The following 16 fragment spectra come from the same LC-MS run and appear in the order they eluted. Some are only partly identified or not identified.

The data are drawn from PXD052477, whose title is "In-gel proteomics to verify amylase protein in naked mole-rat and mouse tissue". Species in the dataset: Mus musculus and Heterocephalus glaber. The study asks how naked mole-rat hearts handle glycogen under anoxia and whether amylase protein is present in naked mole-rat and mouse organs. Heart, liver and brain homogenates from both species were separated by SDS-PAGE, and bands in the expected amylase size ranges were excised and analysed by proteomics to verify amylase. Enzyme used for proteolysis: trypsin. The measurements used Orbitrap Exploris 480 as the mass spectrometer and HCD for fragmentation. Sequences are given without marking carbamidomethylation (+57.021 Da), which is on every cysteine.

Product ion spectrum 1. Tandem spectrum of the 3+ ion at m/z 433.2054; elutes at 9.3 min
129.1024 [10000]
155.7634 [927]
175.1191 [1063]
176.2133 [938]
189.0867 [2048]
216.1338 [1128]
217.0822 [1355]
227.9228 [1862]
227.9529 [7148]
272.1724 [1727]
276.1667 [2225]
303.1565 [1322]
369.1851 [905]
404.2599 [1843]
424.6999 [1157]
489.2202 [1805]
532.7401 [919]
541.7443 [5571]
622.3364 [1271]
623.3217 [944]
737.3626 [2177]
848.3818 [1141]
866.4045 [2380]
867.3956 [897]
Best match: SKSEEDW(diox)KTR - 0.90
Monoisotopic mass: 1296.5946 Da
Precursor mass error: -0.2 ppm
Stretches of unproven order: S1-K2, S3-E4
Assigned peaks: 541.7443 is y8 2+; 866.4045 is y6; 276.1667 is y2; 737.3626 is y5; 189.0867 is int SE-CO; 404.2599 is y3; 489.2202 is y7-H2O 2+; 217.0822 is int SE; 303.1565 is y4-NH3 2+; 622.3364 is y4; 424.6999 is y6-H2O 2+; 848.3818 is y6-H2O; 216.1338 is b2; 175.1191 is y1; 532.7401 is y8-H2O 2+; 369.1851 is y5 2+

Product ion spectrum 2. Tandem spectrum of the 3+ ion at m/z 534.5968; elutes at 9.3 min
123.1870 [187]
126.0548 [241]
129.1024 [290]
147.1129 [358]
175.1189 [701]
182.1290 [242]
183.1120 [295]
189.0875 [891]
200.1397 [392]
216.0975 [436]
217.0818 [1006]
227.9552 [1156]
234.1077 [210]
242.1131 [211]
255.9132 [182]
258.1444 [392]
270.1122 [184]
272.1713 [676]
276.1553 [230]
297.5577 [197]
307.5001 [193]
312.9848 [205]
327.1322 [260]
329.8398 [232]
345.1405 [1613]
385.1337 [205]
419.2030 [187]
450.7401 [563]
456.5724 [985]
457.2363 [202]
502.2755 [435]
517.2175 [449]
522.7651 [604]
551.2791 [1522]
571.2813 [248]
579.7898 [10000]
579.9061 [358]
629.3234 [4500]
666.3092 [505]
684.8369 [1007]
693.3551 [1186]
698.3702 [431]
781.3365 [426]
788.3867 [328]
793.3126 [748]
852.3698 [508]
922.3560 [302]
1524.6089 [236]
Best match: SEQVGGGSGGAGRGGAAAR - 0.90
Monoisotopic mass: 1600.7666 Da
Precursor mass error: +1.2 ppm
Stretches of unproven order: S1-E2, G7-S8, G9-R13, G14-A18
Assigned peaks: 579.7898 is y15 2+; 629.3234 is y16 2+; 345.1405 is b3; 551.2791 is y14 2+; 693.3551 is y17 2+; 684.8369 is y17-NH3 2+; 217.0818 is b2; 189.0875 is a2; 175.1189 is y1; 522.7651 is y13 2+; 450.7401 is y11 2+; 502.2755 is y6; 698.3702 is y8-NH3; 327.1322 is b3-H2O; 571.2813 is y15-NH3 2+

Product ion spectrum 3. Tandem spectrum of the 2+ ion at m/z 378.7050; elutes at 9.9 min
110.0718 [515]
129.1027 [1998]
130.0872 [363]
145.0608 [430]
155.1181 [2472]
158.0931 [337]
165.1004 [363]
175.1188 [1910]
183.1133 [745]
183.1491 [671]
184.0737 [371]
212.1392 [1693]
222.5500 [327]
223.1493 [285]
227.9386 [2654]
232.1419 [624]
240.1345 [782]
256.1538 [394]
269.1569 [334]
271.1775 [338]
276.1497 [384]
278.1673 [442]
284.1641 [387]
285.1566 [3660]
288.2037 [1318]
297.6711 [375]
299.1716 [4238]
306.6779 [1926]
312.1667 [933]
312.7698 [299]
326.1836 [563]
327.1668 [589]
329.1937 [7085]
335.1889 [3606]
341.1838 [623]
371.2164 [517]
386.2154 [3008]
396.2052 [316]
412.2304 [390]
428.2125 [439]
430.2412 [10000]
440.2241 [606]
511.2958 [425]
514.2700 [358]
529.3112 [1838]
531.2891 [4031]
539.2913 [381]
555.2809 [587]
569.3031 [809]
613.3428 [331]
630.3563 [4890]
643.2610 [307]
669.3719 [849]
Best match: SGT(-h2o)VTPGR - 0.50; S(-h2o)GTVTPGR - 0.35
The site of the modification is ambiguous.
Assigned peaks (best match): 430.2412 is y4; 329.1937 is y3; 299.1716 is a4; 335.1889 is y7 2+; 155.1181 is int T(-h2o)V-CO; 306.6779 is y6 2+; 175.1188 is y1; 529.3112 is y5; 312.1667 is y3-NH3; 669.3719 is y7; 240.1345 is int GT(-h2o)V; 183.1133 is int T(-h2o)V; 232.1419 is y2; 341.1838 is int GT(-h2o)VT; 327.1668 is b4; 326.1836 is y7-H2O 2+; 428.2125 is b5; 145.0608 is b2; 511.2958 is y5-H2O; 256.1538 is y5-H2O 2+; 412.2304 is y4-H2O; 297.6711 is y6-H2O 2+; 158.0931 is y1-NH3

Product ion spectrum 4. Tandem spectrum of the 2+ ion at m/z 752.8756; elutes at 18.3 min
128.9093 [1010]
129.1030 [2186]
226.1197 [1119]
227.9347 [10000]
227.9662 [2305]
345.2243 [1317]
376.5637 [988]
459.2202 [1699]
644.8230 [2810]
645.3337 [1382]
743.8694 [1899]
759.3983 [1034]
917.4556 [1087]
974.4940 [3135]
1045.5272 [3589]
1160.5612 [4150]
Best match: TNKDAGSQEVEIGR as its M+1 isotope - 0.90
Monoisotopic mass: 1502.7325 Da
Taxon: Heterocephalus glaber
Stretches of unproven order: T1-N2, S7-E11, I12-R14
Assigned peaks: 1160.5612 is y11; 1045.5272 is y10; 974.4940 is y9; 644.8230 is y12 2+; 743.8694 is parent-NH3 2+; 459.2202 is b4; 345.2243 is y3; 917.4556 is y8

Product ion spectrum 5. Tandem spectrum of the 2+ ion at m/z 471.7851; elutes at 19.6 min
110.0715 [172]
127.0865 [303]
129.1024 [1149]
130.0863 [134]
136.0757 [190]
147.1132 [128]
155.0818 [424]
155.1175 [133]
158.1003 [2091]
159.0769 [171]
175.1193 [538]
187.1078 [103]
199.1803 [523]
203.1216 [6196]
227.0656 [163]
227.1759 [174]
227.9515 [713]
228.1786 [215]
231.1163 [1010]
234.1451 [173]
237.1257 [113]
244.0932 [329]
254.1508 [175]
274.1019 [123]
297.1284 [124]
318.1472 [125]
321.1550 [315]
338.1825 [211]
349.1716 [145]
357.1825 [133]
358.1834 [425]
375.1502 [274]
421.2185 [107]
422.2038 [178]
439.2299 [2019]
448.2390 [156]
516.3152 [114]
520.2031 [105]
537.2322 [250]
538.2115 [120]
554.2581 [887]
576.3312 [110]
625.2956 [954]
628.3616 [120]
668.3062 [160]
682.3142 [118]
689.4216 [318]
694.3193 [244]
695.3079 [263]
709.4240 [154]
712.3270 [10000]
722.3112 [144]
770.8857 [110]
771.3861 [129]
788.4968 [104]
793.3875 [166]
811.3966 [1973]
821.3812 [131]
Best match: GPVIKVN(deam)SK - 0.90
Monoisotopic mass: 941.5546 Da
Precursor mass error: +1.1 ppm
Stretches of unproven order: G1-P2
Assigned peaks: 129.1024 is y1-H2O; 155.0818 is b2; 689.4216 is y6; 127.0865 is a2; 254.1508 is b3; 234.1451 is y2; 448.2390 is y4; 709.4240 is b7; 349.1716 is y3; 130.0863 is y1-NH3; 147.1132 is y1; 576.3312 is y5; 788.4968 is y7

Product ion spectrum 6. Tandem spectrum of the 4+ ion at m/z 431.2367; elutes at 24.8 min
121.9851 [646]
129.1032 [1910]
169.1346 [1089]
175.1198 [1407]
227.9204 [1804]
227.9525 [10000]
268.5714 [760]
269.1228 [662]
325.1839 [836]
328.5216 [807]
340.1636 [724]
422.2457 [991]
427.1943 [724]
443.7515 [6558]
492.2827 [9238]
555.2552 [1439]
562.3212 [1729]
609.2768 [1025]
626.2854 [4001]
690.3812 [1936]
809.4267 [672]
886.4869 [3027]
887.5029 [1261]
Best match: GAT(-h2o)GASQALPPVQHHLR - 0.60; GATGAS(-h2o)QALPPVQHHLR - 0.20
The site of the modification is ambiguous.
Assigned peaks (best match): 492.2827 is y8 2+; 443.7515 is y7 2+; 626.2854 is b8; 886.4869 is y7; 690.3812 is y5; 562.3212 is y4; 555.2552 is b7; 175.1198 is y1; 328.5216 is y8 3+; 340.1636 is b5; 427.1943 is b6; 269.1228 is b4

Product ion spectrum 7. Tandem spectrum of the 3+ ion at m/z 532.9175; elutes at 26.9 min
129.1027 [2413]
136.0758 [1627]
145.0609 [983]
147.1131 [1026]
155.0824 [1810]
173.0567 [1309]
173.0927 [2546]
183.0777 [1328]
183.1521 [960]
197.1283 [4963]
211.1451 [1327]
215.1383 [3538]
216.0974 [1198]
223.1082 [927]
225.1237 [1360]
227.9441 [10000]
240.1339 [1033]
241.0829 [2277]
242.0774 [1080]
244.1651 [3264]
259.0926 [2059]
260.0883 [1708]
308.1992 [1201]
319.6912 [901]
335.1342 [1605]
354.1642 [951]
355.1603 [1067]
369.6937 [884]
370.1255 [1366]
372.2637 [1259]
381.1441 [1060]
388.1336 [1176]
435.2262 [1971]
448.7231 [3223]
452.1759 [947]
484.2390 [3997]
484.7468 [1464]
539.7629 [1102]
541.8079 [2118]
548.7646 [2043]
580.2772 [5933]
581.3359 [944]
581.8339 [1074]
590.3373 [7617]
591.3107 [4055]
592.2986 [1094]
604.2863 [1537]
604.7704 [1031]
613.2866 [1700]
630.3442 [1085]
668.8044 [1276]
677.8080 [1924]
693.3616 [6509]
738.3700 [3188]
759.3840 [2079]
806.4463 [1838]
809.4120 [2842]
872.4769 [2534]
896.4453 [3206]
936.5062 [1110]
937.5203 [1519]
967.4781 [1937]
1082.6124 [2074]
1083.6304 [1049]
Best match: ELEEEASAFNCR(me)K - 0.90
Monoisotopic mass: 1595.7250 Da
Precursor mass error: +3.6 ppm
Stretches of unproven order: E1-L2, N10-R12
Assigned peaks: 591.3107 is y4; 484.2390 is y8 2+; 215.1383 is a2; 448.7231 is y7 2+; 896.4453 is y7; 738.3700 is y5; 809.4120 is y6; 129.1027 is y1-H2O; 548.7646 is y9 2+; 967.4781 is y8; 677.8080 is y11 2+; 613.2866 is y10 2+; 604.2863 is y10-H2O 2+; 370.1255 is int EEE-H2O; 225.1237 is b2-H2O; 668.8044 is y11-H2O 2+; 388.1336 is int EEE; 539.7629 is y9-H2O 2+; 604.7704 is y10-NH3 2+; 147.1131 is y1; 354.1642 is b3-H2O; 369.6937 is y5 2+

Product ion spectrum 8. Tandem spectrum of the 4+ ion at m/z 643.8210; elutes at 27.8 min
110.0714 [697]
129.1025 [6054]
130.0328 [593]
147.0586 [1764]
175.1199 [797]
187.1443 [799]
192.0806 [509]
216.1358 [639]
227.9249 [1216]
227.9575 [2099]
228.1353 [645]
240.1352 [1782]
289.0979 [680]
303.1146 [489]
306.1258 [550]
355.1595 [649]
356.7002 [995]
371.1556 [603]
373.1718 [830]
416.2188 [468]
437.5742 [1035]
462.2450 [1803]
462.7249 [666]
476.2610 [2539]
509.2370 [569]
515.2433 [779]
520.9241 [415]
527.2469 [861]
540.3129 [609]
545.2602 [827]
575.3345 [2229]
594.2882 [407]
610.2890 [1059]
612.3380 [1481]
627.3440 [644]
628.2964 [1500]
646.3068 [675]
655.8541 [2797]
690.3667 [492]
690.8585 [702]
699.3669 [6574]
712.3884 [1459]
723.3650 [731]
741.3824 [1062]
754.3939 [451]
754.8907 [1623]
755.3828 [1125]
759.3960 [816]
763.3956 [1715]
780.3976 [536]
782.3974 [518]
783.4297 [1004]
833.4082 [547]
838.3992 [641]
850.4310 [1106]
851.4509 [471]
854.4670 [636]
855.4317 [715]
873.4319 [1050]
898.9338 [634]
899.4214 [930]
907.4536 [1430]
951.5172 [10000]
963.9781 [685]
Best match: no peptide assigned

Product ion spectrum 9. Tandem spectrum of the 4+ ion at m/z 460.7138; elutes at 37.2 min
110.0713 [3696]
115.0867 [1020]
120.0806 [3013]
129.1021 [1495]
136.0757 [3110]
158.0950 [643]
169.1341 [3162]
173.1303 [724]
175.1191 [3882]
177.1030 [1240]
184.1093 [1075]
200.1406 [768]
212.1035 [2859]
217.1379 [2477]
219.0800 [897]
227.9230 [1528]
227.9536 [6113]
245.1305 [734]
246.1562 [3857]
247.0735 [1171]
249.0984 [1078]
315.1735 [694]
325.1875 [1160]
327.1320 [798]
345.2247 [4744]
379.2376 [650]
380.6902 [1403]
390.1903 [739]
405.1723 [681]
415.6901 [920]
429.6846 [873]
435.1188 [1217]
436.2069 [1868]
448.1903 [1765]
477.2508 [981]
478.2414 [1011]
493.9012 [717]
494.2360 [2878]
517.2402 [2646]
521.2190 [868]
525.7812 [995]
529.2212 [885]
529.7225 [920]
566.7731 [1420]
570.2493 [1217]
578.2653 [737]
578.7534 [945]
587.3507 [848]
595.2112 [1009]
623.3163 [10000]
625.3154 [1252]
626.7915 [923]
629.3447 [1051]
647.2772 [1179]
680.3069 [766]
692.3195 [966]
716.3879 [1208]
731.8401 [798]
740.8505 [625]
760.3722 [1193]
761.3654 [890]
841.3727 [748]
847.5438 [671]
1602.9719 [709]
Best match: IMDPNIVGSEHYDVAR with an aluminium ion in place of three protons (+23.958 Da); the site is not settled - 0.90
Taxon: Heterocephalus glaber
Assigned peaks: 623.3163 is y5; 345.2247 is y3; 175.1191 is y1; 246.1562 is y2; 110.0713 is H immonium; 136.0757 is Y immonium; 494.2360 is y13 3+; 212.1035 is int PN; 217.1379 is a2; 448.1903 is y7-H2O 2+; 380.6902 is y6 2+; 435.1188 is int GSE(al)H; 570.2493 is y10-NH3 2+; 760.3722 is y6; 247.0735 is int MD; 325.1875 is int PNI; 184.1093 is int PN-CO; 692.3195 is y12 2+; 578.7534 is y10 2+; 626.7915 is y11-NH3 2+; 529.7225 is y9 2+ iso1; 219.0800 is int MD-CO; 529.2212 is y9 2+; 327.1320 is int DPN; 731.8401 is y13-H2O 2+; 245.1305 is b2; 158.0950 is y1-NH3; 740.8505 is y13 2+

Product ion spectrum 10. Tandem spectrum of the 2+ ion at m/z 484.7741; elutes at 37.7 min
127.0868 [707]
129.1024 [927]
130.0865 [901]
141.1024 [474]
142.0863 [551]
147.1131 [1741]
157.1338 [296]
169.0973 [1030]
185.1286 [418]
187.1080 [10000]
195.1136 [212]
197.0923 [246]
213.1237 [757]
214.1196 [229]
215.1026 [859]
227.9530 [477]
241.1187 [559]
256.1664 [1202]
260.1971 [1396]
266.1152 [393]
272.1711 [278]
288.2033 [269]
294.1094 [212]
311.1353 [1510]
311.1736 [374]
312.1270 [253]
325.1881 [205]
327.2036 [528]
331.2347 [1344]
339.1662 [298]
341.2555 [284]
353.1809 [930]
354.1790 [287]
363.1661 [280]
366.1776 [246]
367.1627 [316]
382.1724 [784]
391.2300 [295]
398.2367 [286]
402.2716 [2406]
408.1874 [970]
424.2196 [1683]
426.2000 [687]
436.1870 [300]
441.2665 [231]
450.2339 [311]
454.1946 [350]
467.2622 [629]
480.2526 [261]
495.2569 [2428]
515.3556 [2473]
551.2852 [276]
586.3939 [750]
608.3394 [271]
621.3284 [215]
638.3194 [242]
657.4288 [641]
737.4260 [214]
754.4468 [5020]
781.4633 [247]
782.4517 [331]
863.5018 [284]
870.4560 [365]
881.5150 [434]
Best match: DVN(-nh3)AAIAAIK - 0.90
Monoisotopic mass: 967.5338 Da
Precursor mass error: -0.2 ppm
Stretches of unproven order: D1-V2
Assigned peaks: 187.1080 is a2; 754.4468 is y8; 515.3556 is y5; 402.2716 is y4; 147.1131 is y1; 260.1971 is y2; 331.2347 is y3; 256.1664 is int AAI; 353.1809 is int N(-nh3)AAI; 129.1024 is y1-H2O; 130.0865 is y1-NH3; 215.1026 is b2; 586.3939 is y6; 426.2000 is a5; 657.4288 is y7; 327.2036 is int AAIA; 185.1286 is int AI; 454.1946 is b5; 436.1870 is b5-H2O; 339.1662 is int VN(-nh3)AA; 157.1338 is int AI-CO; 197.0923 is b2-H2O; 638.3194 is b7; 737.4260 is y8-NH3; 294.1094 is b3-H2O

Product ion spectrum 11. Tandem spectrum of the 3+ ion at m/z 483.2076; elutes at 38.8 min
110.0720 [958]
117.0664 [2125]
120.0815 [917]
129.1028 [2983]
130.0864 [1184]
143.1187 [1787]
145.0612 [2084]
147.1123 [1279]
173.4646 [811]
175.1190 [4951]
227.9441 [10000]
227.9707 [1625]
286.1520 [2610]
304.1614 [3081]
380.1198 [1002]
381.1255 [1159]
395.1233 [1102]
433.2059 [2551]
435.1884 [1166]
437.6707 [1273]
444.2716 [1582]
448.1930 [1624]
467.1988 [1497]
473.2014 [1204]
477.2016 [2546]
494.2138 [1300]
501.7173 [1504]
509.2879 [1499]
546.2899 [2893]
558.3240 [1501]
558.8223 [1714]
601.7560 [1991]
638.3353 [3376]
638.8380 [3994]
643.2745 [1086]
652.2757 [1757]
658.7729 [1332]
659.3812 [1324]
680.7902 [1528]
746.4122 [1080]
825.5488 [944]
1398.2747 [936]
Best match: SGTAEMSSILEER, carrying a calcium ion in place of two protons (+37.947 Da) at an undetermined site - 0.90
Taxon: Heterocephalus glaber
Assigned peaks: 175.1190 is y1; 304.1614 is y2; 546.2899 is y4; 286.1520 is y2-H2O; 433.2059 is y3; 477.2016 is parent-H2O 3+; 117.0664 is a2; 145.0612 is b2; 601.7560 is y10 2+; 652.2757 is y11 2+; 680.7902 is y12 2+; 659.3812 is y5; 435.1884 is y11 3+; 643.2745 is y11-H2O 2+; 746.4122 is y6

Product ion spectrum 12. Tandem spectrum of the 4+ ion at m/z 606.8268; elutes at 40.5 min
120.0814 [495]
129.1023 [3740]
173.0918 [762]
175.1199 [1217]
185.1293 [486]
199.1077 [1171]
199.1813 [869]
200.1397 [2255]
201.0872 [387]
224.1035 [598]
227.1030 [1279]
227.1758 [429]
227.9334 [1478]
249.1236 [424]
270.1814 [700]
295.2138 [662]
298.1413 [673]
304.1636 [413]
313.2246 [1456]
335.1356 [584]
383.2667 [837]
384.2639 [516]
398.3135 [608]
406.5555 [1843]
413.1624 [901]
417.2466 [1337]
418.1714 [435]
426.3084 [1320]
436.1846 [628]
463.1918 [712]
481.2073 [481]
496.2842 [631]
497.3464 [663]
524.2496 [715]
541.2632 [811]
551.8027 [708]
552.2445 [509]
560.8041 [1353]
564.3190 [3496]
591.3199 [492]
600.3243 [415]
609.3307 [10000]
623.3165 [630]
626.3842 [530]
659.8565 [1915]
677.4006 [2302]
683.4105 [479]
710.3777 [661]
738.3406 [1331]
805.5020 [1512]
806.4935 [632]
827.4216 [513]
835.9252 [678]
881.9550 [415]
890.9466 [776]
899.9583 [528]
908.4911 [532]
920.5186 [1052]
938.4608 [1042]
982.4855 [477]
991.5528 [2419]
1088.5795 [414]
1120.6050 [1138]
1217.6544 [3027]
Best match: AKIIAEGAN(-nh3)GPTTPEADKIFLER - 0.70
Assigned peaks: 609.3307 is y10 2+; 564.3190 is y4; 1217.6544 is y10; 991.5528 is y8; 677.4006 is y5; 200.1397 is b2; 659.8565 is y11 2+; 406.5555 is y10 3+; 805.5020 is y6; 313.2246 is b3; 560.8041 is y9 2+; 417.2466 is y3; 426.3084 is b4; 227.1030 is int PE; 175.1199 is y1; 199.1077 is int PT; 1120.6050 is y9; 920.5186 is y7; 199.1813 is int II-CO; 541.2632 is int PEADK; 890.9466 is y17-H2O 2+; 173.0918 is int AE-CO; 551.8027 is y9-H2O 2+; 835.9252 is y15 2+; 298.1413 is int PEA; 497.3464 is b5; 295.2138 is b3-H2O; 710.3777 is y12 2+; 496.2842 is y8 2+; 398.3135 is a4; 908.4911 is b10; 626.3842 is b6; 899.9583 is y17 2+; 827.4216 is y15-NH3 2+; 120.0814 is F immonium; 185.1293 is int IA; 683.4105 is b7; 227.1758 is int II; 600.3243 is y10-H2O 2+; 1088.5795 is b12-H2O; 304.1636 is y2; 201.0872 is int AE

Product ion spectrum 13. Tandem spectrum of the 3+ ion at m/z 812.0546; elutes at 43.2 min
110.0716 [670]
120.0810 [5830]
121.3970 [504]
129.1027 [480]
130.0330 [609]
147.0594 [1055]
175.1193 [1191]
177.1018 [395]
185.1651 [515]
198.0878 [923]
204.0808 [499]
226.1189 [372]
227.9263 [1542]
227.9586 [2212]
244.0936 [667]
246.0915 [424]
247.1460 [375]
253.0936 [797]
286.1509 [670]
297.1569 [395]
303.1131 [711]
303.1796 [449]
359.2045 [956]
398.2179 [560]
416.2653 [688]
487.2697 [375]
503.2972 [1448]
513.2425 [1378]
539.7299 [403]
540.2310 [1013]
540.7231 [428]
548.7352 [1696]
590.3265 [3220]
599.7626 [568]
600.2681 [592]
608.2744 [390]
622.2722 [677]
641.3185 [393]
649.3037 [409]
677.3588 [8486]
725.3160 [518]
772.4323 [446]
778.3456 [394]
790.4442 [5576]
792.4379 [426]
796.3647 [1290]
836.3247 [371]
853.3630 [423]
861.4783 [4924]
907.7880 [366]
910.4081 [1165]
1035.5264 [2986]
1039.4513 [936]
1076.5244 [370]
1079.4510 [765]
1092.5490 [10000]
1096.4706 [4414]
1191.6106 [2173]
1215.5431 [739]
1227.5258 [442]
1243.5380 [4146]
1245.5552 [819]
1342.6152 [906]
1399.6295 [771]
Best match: unassigned

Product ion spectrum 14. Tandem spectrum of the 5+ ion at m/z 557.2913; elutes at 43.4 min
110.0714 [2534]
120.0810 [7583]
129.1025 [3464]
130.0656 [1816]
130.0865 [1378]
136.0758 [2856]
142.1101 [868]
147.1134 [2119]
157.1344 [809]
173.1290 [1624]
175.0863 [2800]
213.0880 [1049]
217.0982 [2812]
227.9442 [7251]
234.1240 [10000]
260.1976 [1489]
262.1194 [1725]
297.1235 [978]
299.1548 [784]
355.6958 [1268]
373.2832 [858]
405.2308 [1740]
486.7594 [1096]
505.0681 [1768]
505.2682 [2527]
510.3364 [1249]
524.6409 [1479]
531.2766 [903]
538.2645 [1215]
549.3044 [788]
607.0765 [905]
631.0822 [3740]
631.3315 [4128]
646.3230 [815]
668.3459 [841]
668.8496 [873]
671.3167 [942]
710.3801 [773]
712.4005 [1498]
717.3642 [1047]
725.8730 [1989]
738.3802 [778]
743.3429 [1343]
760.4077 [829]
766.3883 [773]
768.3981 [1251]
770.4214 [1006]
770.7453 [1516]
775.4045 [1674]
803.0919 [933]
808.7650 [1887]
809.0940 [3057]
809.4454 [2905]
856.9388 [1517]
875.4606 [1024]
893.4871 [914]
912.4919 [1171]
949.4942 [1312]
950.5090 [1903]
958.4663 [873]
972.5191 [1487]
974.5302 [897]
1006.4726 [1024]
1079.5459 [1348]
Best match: NFPDLDRIVYVNEKEGGPNN(deam)HLLK - 0.60; NFPDLDRIVYVNEKEGGPN(deam)NHLLK - 0.35
The site of the modification is ambiguous.
Assigned peaks (best match): 234.1240 is a2; 120.0810 is F immonium; 129.1025 is y1-H2O; 809.0940 is y21 3+ iso1; 136.0758 is Y immonium; 110.0714 is H immonium; 505.2682 is y22 5+ iso1; 147.1134 is y1; 725.8730 is y13 2+; 950.5090 is y9; 808.7650 is y21 3+; 505.0681 is y22 5+; 262.1194 is b2; 775.4045 is y14 2+; 856.9388 is y15 2+; 260.1976 is y2; 130.0865 is y1-NH3; 1079.5459 is y10; 510.3364 is y4; 213.0880 is int PD; 717.3642 is y13-NH3 2+; 770.4214 is y20 3+; 893.4871 is y8; 531.2766 is y10-H2O 2+; 668.8496 is y12 2+; 373.2832 is y3

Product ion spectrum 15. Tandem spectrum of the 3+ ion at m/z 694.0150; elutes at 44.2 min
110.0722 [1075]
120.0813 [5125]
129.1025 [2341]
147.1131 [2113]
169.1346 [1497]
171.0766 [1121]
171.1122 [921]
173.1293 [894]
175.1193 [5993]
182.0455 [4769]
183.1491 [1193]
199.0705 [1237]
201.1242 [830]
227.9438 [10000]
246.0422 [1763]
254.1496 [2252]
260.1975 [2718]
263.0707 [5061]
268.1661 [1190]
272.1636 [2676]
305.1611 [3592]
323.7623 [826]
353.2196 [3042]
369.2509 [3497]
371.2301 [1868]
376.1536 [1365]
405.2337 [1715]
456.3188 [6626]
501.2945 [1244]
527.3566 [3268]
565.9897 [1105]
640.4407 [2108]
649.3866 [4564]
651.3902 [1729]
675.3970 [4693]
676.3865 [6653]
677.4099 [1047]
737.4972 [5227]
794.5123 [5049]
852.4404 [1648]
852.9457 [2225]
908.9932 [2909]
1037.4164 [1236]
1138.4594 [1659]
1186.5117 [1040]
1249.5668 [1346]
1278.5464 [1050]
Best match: DM(ox)LCSREETFGPLAPVIK as its M+1 isotope - 0.99
Monoisotopic mass: 2078.0176 Da
Stretches of unproven order: D1-M2, C4-E8, P15-V16
Assigned peaks: 456.3188 is y4; 737.4972 is y7; 120.0813 is F immonium; 263.0707 is b2; 794.5123 is y8; 369.2509 is y7 2+; 527.3566 is y5; 908.9932 is y16 2+; 260.1975 is y2; 129.1025 is y1-H2O; 852.9457 is y15 2+ iso1; 147.1131 is y1; 640.4407 is y6; 1138.4594 is b9; 852.4404 is y15 2+; 376.1536 is b3; 199.0705 is b2-CH4SO; 1037.4164 is b8; 268.1661 is int GPL; 1278.5464 is b11-CH4SO

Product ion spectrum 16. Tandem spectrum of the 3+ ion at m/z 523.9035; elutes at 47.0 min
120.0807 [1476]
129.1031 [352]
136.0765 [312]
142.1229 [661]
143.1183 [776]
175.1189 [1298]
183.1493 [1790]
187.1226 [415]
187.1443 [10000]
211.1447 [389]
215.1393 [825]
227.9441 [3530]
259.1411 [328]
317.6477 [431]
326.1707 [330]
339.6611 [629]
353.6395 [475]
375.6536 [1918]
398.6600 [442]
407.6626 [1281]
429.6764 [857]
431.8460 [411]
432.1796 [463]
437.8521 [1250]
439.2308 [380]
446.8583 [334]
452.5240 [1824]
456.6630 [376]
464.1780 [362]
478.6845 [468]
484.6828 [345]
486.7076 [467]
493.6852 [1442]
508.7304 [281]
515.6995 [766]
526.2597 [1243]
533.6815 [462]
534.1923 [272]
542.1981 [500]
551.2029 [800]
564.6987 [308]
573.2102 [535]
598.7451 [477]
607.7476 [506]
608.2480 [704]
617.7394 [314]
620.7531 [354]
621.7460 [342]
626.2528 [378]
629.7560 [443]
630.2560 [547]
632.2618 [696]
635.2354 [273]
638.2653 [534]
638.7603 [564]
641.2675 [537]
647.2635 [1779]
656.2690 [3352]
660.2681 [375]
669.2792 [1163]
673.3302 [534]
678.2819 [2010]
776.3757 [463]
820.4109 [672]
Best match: TIPIDGDFFSYTR and a calcium ion in place of two protons (+37.947 Da), position not fixed by the fragments - 0.90
Assigned peaks: 187.1443 is a2; 678.2819 is y11 2+; 452.5240 is y11 3+; 120.0807 is F immonium; 175.1189 is y1; 526.2597 is y4; 669.2792 is y11-H2O 2+; 215.1393 is b2; 515.6995 is y8 2+; 630.2560 is y10 2+ iso1; 573.2102 is y9 2+; 673.3302 is y5; 629.7560 is y10 2+; 439.2308 is y3; 620.7531 is y10-H2O 2+; 326.1707 is int PID; 259.1411 is y2-NH3; 136.0765 is Y immonium; 564.6987 is y9-NH3 2+